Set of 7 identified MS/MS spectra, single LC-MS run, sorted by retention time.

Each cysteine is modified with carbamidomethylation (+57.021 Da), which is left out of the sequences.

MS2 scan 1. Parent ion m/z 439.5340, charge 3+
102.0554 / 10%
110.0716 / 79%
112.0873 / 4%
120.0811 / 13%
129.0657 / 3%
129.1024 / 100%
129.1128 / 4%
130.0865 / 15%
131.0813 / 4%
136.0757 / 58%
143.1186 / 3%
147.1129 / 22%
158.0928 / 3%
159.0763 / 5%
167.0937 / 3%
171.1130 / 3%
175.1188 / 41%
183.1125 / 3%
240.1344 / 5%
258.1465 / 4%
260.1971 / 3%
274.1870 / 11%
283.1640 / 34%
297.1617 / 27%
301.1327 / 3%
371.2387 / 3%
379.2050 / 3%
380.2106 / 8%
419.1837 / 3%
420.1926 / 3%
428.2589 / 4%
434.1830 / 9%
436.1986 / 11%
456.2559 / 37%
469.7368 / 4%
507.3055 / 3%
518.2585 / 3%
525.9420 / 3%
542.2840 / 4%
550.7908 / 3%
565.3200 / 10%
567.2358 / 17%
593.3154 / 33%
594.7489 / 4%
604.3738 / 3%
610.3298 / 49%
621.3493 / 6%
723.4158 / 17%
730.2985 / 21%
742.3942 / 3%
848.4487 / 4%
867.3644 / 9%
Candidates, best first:
1. KGTYHYMCTR (prob. 99%)
Labelled peaks: 110.0716 [imm. H]; 112.0873 [imm. R-NH3]; 129.1128 [imm. R]; 136.0757 [imm. Y]; 158.0928 [y1-NH3]; 175.1188 [y1]; 434.1830 [y6²⁺]; 436.1986 [y3]; 567.2358 [y4]; 594.7489 [y9²⁺]; 730.2985 [y5]; 867.3644 [y6]

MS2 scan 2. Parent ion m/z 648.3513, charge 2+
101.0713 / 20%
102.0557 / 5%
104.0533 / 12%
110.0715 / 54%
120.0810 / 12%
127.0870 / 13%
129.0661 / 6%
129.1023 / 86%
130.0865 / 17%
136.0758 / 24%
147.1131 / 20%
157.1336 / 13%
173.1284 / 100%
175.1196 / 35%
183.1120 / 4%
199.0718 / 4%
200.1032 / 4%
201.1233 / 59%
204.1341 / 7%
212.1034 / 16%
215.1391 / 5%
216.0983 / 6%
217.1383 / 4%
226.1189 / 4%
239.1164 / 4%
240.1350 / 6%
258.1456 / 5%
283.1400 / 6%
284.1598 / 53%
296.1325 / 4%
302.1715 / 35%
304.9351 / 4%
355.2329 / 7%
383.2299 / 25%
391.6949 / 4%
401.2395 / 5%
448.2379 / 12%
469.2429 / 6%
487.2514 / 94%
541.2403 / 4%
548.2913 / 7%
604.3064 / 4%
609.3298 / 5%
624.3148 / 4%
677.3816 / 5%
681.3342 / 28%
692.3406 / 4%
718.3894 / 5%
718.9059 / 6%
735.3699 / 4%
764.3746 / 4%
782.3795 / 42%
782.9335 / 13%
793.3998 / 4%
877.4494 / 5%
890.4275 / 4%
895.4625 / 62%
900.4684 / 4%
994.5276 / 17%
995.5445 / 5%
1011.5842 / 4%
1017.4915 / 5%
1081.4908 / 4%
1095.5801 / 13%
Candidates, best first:
1. SLTVLTGHPGEGK (prob. 99%)
Labelled peaks: 102.0557 [imm. E]; 110.0715 [imm. H]; 129.1023 [y1-H2O]; 130.0865 [y1-NH3]; 147.1131 [y1]; 173.1284 [a2]; 183.1120 [b2-H2O]; 201.1233 [b2]; 204.1341 [y2]; 215.1391 [int LT]; 284.1598 [b3-H2O]; 302.1715 [b3]; 383.2299 [b4-H2O]; 391.6949 [y8²⁺]; 401.2395 [b4]; 448.2379 [y9²⁺]; 469.2429 [y5-H2O]; 487.2514 [y5]; 548.2913 [y11²⁺]; 624.3148 [y6]; 681.3342 [y7]; 764.3746 [y8-H2O]; 782.3795 [y8]; 877.4494 [y9-H2O]; 895.4625 [y9]; 994.5276 [y10]; 1095.5801 [y11]

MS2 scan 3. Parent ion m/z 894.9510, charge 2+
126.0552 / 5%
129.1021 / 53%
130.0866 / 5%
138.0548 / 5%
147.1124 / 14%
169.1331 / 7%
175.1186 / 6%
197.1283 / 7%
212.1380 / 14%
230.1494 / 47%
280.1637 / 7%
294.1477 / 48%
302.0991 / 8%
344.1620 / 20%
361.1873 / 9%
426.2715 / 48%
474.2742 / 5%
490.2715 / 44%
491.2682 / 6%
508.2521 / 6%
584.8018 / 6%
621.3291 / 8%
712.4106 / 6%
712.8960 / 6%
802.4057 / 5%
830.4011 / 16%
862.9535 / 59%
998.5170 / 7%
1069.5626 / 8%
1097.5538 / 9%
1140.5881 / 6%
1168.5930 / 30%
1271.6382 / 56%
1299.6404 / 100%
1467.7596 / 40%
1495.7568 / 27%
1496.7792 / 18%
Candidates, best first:
1. GEDATVTRPAVAMPVM[Oxidation]K (prob. 90%)
Labelled peaks: 129.1021 [y1-H2O]; 130.0866 [y1-NH3]; 147.1124 [y1]; 230.1494 [y2-CH4SO]; 294.1477 [y2]; 302.0991 [b3]; 344.1620 [int PVM[Oxidation]]; 426.2715 [y4-CH4SO]; 490.2715 [y4]; 584.8018 [b12²⁺]; 802.4057 [a8]; 830.4011 [b8]; 862.9535 [precursor-CH4SO²⁺]; 1069.5626 [a11]; 1097.5538 [b11]; 1168.5930 [b12]; 1271.6382 [a13]; 1299.6404 [b13]; 1467.7596 [a15]; 1495.7568 [b15]

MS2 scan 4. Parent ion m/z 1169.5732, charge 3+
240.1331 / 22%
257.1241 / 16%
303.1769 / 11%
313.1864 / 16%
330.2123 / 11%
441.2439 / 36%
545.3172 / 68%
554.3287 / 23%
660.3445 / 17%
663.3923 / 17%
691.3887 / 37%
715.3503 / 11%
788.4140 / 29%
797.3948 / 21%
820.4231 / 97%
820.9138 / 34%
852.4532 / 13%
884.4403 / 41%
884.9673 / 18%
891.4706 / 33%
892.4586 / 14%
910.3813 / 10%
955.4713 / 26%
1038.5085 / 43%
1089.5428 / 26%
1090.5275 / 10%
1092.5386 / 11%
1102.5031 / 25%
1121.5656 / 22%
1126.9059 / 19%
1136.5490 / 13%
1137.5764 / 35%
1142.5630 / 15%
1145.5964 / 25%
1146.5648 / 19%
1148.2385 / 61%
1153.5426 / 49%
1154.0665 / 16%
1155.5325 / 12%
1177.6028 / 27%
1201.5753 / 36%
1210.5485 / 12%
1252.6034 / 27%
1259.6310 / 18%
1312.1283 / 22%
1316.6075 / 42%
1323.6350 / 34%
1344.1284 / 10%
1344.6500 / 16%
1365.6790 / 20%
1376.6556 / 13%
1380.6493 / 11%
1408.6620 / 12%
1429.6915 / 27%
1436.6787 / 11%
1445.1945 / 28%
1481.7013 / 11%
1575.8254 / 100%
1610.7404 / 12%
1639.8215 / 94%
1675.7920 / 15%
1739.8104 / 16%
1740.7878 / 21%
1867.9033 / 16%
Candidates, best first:
1. LAQQLHEAM[Oxidation]DGLGTEEKPIIDVM[Oxidation]ASHDNKQR (prob. 99%)
Labelled peaks: 257.1241 [int QQ]; 303.1769 [y2]; 313.1864 [b3]; 441.2439 [b4]; 545.3172 [y4]; 554.3287 [b5]; 660.3445 [y5]; 663.3923 [a6]; 691.3887 [b6]; 715.3503 [y12²⁺]; 797.3948 [y6]; 820.4231 [b7]; 884.4403 [y7]; 891.4706 [b8]; 955.4713 [y8]; 1038.5085 [b9]; 1092.5386 [y19²⁺]; 1102.5031 [y9]; 1137.5764 [y10-CH4SO]; 1145.5964 [y21-CH4SO²⁺]; 1148.2385 [precursor-CH4SO³⁺]; 1153.5426 [b10]; 1177.6028 [y21²⁺]; 1201.5753 [y10]; 1210.5485 [b11]; 1252.6034 [y11-CH4SO]; 1259.6310 [b12-CH4SO]; 1312.1283 [b24²⁺]; 1316.6075 [y11]; 1323.6350 [b12]; 1344.1284 [y24²⁺]; 1365.6790 [y12-CH4SO]; 1376.6556 [y25-CH4SO²⁺]; 1380.6493 [b13]; 1408.6620 [y25²⁺]; 1429.6915 [y12]; 1481.7013 [b14]; 1575.8254 [y14-CH4SO]; 1610.7404 [b15]; 1639.8215 [y14]; 1675.7920 [b16-CH4SO]; 1739.8104 [b16]; 1867.9033 [b17]

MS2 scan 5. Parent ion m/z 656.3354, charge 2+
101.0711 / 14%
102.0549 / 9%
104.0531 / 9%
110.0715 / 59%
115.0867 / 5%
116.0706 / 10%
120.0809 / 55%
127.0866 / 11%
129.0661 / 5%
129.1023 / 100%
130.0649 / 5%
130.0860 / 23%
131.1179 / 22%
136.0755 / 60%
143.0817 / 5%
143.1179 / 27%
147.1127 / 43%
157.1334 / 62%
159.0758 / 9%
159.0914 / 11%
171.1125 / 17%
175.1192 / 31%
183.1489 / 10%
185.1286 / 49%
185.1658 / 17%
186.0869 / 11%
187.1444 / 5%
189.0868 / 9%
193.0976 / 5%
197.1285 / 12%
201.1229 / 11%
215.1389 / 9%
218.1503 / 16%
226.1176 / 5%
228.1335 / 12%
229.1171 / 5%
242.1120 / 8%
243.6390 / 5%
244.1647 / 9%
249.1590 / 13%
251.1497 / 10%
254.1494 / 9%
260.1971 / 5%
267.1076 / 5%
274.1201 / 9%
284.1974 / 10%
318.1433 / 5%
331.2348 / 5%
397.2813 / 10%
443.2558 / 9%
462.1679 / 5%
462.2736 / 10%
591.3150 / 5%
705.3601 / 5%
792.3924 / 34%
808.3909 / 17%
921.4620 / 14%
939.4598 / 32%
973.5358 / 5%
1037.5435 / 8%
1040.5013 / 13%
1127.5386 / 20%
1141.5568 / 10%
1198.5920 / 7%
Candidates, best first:
1. LASTFSNEMLAK (prob. 99%)
Labelled peaks: 102.0549 [imm. E]; 104.0531 [imm. M]; 120.0809 [imm. F]; 129.1023 [y1-H2O]; 130.0860 [y1-NH3]; 147.1127 [y1]; 157.1334 [a2]; 159.0758 [int AS]; 185.1286 [b2]; 189.0868 [int ST]; 201.1229 [y2-NH3]; 218.1503 [y2]; 244.1647 [a3]; 254.1494 [b3-H2O]; 331.2348 [y3]; 462.1679 [int SNEM]; 462.2736 [y4]; 591.3150 [y5]; 705.3601 [y6]; 792.3924 [y7]; 939.4598 [y8]; 1040.5013 [y9]; 1127.5386 [y10]

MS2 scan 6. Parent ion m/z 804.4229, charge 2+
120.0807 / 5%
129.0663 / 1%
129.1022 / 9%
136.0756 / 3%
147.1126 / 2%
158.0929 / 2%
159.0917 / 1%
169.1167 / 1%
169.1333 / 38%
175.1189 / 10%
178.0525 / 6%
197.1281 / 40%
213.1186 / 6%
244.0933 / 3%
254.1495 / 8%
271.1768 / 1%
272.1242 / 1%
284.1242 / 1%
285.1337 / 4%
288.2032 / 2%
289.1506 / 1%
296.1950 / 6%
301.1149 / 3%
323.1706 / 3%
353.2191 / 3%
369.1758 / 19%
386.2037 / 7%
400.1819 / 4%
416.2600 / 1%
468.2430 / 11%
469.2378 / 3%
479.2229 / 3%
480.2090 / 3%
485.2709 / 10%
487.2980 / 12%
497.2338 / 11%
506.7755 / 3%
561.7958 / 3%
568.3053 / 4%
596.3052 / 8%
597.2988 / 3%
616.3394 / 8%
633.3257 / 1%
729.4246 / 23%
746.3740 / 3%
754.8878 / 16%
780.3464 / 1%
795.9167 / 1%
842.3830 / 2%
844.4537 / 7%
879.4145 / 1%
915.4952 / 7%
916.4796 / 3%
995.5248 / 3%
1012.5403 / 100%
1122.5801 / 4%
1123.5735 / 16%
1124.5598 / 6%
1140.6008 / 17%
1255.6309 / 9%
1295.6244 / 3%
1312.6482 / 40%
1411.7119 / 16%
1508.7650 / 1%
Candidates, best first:
1. VPVGDQPADIEAQIR (prob. 99%)
Labelled peaks: 158.0929 [y1-NH3]; 169.1333 [a2]; 175.1189 [y1]; 197.1281 [b2]; 244.0933 [int DQ]; 254.1495 [int PVG]; 271.1768 [y2-NH3]; 272.1242 [int VGD]; 284.1242 [int PAD]; 288.2032 [y2]; 296.1950 [b3]; 301.1149 [int GDQ]; 353.2191 [b4]; 369.1758 [int PVGD]; 400.1819 [int VGDQ]; 416.2600 [y3]; 468.2430 [b5]; 487.2980 [y4]; 497.2338 [int PVGDQ]; 506.7755 [y9²⁺]; 561.7958 [y10-H2O²⁺]; 568.3053 [a6]; 596.3052 [b6]; 616.3394 [y5]; 729.4246 [y6]; 746.3740 [b8-H2O]; 754.8878 [y14²⁺]; 795.9167 [precursor-NH3²⁺]; 844.4537 [y7]; 879.4145 [b9]; 915.4952 [y8]; 995.5248 [y9-NH3]; 1012.5403 [y9]; 1122.5801 [y10-H2O]; 1123.5735 [y10-NH3]; 1140.6008 [y10]; 1255.6309 [y11]; 1295.6244 [y12-NH3]; 1312.6482 [y12]; 1411.7119 [y13]; 1508.7650 [y14]

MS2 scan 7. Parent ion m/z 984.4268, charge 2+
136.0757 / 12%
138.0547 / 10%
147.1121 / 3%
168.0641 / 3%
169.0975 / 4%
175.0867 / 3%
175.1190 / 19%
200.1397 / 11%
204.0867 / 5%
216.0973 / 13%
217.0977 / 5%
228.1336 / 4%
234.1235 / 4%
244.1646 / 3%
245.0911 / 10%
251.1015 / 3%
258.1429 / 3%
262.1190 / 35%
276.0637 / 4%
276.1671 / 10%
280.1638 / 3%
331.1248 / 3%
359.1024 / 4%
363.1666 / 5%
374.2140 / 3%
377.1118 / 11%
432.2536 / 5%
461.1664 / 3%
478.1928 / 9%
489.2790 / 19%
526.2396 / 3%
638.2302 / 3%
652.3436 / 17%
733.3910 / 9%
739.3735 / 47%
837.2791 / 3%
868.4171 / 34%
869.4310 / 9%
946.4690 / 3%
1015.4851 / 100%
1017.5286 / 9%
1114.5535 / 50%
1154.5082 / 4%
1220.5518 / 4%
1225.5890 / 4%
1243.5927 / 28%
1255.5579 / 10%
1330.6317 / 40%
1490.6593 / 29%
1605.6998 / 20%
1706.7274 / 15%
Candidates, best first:
1. FNTDCSEVFESYGGVTR (prob. 99%)
Labelled peaks: 136.0757 [imm. Y]; 175.1190 [y1]; 216.0973 [int NT]; 234.1235 [a2]; 245.0911 [b2-NH3]; 251.1015 [int SY]; 258.1429 [int GVT]; 262.1190 [b2]; 276.0637 [int DC]; 276.1671 [y2]; 331.1248 [int NTD]; 359.1024 [int TDC-H2O]; 363.1666 [b3]; 377.1118 [int TDC]; 432.2536 [y4]; 461.1664 [b4-NH3]; 478.1928 [b4]; 489.2790 [y5]; 638.2302 [b5]; 652.3436 [y6]; 739.3735 [y7]; 837.2791 [b7-NH3]; 868.4171 [y8]; 1015.4851 [y9]; 1114.5535 [y10]; 1225.5890 [y11-H2O]; 1243.5927 [y11]; 1330.6317 [y12]; 1490.6593 [y13]; 1605.6998 [y14]; 1706.7274 [y15]

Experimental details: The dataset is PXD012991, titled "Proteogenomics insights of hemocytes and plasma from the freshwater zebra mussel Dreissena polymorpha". Material from Dreissena polymorpha was analysed. Proteolysis: trypsin. Instrument = Q Exactive.